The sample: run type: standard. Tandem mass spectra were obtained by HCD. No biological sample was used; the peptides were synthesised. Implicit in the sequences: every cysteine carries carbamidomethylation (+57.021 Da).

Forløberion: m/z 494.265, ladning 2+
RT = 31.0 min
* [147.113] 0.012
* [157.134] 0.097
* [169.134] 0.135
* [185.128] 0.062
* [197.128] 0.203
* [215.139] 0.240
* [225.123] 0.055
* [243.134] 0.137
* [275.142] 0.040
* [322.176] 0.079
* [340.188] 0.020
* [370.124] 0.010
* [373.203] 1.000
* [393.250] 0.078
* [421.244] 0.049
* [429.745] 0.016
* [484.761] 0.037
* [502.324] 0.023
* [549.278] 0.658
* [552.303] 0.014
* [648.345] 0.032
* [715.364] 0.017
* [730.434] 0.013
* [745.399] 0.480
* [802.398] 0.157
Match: ELPVPNYR - 99%
Intensity explained: 86%
Measured neutral mass: 986.515 Da
Assigned peaks: 169.134 internal PV-28 | 197.128 internal PV | 215.139 a(2) | 225.123 b(2)-18 | 243.134 b(2) | 275.142 y(4)^2+ | 322.176 b(3)-18 | 340.188 b(3) | 373.203 y(6)^2+ | 421.244 b(4)-18 | 429.745 y(7)^2+ | 549.278 y(4) | 648.345 y(5) | 745.399 y(6)